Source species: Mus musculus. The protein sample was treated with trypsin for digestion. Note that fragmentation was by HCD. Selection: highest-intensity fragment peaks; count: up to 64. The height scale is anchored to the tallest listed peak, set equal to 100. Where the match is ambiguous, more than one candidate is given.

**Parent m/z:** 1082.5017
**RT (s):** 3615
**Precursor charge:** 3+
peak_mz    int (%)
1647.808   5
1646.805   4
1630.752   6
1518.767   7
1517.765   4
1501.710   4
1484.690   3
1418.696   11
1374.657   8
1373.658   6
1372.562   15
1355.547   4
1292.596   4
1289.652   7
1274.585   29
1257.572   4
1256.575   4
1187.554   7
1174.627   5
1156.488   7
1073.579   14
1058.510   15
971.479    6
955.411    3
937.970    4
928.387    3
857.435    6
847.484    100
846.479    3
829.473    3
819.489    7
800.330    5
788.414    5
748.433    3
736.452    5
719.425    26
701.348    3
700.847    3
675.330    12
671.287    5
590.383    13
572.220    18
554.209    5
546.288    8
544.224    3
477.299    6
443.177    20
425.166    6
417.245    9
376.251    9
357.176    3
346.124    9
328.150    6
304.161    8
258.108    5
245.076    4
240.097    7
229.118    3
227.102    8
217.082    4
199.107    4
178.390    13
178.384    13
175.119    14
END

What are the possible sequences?
[TMTpro]-ATLEQPETDEVEQVSESNS[Phospho]IEELER
Confidence: confident

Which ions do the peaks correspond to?
b5 at 847.484; y11-H3PO4 at 1274.585; b4 at 719.425; internal PETD at 443.177; internal PETDE at 572.220; y11 at 1372.562; y9-H3PO4 at 1058.510; b7 at 1073.579; y1 at 175.119; b3 at 590.383; y5 at 675.330; b10 at 1418.696; y3 at 417.245; b1 at 376.251; internal ETD at 346.124; internal PE at 227.102; y4 at 546.288; y2 at 304.161; y12-H3PO4+i at 1374.657; y10-H3PO4 at 1187.554; a5 at 819.489; b11+i at 1518.767; internal EQ-H2O at 240.097; y9 at 1156.488; b9 at 1289.652; internal PET at 328.150; b2 at 477.299; y8-H3PO4 at 971.479; y14-H3PO4 at 1630.752; y12-H3PO4 at 1373.658; y7-H3PO4 at 857.435; b8 at 1174.627; internal PETDEV at 671.287; y6 at 788.414; internal EQ at 258.108; b12+i at 1647.808; internal TD at 217.082; internal DE at 245.076; b11 at 1517.765; b12 at 1646.805; y13-H3PO4 at 1501.710; internal PE-CO at 199.107; b5-H2O at 829.473; internal VEQ at 357.176; y7 at 955.411; internal EV at 229.118

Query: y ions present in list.
y1, y2, y3, y4, y5, y6, y7, y9 and y11.

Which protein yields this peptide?
STE20-like serine/threonine-protein kinase (Slk, O54988), residues 629 to 653.

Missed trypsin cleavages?
No site was missed.

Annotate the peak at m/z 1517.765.
The annotation at m/z 1517.765 is b11, which stands for the first 11 residues (ATLEQPETDEV), charge 1+.